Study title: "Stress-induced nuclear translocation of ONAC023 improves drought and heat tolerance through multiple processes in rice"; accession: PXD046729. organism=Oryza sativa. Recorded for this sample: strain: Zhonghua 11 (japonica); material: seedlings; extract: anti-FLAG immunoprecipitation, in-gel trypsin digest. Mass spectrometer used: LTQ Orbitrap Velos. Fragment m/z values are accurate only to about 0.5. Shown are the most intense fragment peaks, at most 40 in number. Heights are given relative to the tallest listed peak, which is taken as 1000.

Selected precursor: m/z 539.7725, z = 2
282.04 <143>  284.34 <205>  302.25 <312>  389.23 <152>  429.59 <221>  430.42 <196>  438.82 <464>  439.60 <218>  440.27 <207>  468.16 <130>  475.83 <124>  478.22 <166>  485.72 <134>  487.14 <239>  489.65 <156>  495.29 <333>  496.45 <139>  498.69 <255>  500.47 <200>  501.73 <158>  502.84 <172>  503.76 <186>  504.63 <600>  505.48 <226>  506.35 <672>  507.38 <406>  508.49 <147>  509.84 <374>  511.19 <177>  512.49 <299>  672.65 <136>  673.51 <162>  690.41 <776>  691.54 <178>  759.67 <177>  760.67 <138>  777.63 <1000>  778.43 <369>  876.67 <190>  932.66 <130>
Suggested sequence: AMWGGHHIK[Acetyl] (confidence 98%)
Modifications: acetylation on K9
Intensity explained: 38%
Bond coverage: 4 of 8
Residues whose order the peaks leave open: G4-H7, I8-K9
Fragment assignments: 777.63 -> b7, 690.41 -> y6, 504.63 -> y8++, 438.82 -> y7++, 302.25 -> y2, 284.34 -> y2-H2O, 876.67 -> y7, 691.54 -> y6 13C, 673.51 -> y6-NH3, 389.23 -> b3